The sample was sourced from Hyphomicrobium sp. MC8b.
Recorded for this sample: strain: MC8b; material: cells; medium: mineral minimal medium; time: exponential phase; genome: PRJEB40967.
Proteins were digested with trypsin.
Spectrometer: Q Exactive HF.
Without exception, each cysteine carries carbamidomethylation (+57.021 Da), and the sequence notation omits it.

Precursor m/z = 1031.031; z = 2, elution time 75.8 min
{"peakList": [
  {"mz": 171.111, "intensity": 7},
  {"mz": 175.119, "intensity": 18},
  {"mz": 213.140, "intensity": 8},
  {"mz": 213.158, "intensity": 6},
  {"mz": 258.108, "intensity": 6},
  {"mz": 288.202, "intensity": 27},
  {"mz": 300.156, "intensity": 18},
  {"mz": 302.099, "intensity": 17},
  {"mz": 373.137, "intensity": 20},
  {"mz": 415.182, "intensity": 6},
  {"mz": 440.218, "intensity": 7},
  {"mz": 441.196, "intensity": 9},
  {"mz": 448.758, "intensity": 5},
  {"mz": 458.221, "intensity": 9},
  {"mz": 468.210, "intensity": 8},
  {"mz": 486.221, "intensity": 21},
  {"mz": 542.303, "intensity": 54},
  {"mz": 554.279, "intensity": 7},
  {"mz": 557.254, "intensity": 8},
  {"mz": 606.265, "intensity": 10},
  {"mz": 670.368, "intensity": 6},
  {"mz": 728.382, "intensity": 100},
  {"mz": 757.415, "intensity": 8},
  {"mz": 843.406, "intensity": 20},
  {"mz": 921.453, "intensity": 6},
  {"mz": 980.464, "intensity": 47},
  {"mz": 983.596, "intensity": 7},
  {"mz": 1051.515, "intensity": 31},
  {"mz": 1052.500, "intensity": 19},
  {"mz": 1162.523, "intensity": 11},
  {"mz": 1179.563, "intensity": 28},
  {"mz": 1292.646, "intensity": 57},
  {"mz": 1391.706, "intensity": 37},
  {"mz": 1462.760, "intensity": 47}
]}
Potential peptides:
#1 IGEDAIAVLQAHDWPGNVR - very high
Mods: none; Chemical formula: C91H141N27O28; Calculated mass: 2060.0439 Da; Bonds covered: 14 of 18; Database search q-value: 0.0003; Observed mass: 2060.047 Da; Stretches of unproven order: I1-G2, P15-V18
Marked peaks:
mz,ion
171.11,b2
175.12,y1
213.16,VL internal
300.16,b3
302.10,GED internal
373.14,GEDA internal
415.18,b4
458.22,a5
468.21,b5-H2O
486.22,b5
542.30,y5
728.38,y6
843.41,y7
980.46,y8
1051.52,y9
1162.52,y10-NH3
1179.56,y10
1292.65,y11
1391.71,y12
1462.76,y13